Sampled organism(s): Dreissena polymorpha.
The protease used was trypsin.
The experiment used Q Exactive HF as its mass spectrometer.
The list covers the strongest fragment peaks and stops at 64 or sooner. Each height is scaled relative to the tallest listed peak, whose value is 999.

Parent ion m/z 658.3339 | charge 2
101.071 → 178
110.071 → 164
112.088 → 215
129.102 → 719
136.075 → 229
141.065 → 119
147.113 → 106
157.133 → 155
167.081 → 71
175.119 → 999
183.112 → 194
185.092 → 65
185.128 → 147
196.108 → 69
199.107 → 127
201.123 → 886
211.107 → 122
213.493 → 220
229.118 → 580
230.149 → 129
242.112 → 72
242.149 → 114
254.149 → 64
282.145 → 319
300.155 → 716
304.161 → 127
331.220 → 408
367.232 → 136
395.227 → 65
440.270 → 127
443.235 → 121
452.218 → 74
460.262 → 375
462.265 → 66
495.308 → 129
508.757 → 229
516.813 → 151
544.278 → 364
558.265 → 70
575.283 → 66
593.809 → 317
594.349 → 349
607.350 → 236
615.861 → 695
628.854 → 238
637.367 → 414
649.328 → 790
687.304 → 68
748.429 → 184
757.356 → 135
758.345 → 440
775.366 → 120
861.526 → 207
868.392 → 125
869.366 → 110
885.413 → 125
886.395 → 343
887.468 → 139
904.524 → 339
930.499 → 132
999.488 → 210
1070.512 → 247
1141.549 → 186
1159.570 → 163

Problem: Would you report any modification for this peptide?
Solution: The answer is no.

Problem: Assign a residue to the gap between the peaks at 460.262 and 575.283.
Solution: A gap of 115.021 fits aspartate (D), residue mass 115.027.

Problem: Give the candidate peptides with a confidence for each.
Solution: EVALQAEDERR, probability 0.99

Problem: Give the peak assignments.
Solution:
175.119 → y1
201.123 → a2
649.328 → precursor-H2O(2+)
300.155 → b3
229.118 → b2
758.345 → y6-NH3
331.220 → y2
460.262 → y3
544.278 → y9(2+)
886.395 → y7-NH3
282.145 → b3-H2O
593.809 → y10(2+)
1070.512 → y9-NH3
508.757 → y8(2+)
112.088 → immonium R-NH3
999.488 → y8-NH3
1141.549 → b10
101.071 → immonium Q
157.133 → internal AL-CO
185.128 → internal AL
757.356 → y6-H2O
885.413 → y7-H2O
211.107 → b2-H2O
443.235 → y3-NH3
775.366 → y6
242.149 → internal LQ
452.218 → y7(2+)
558.265 → y4-NH3
687.304 → y5-NH3
575.283 → y4
395.227 → b4-H2O

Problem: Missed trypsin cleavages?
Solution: The missed-cleavage count is 1, with no cut after R10.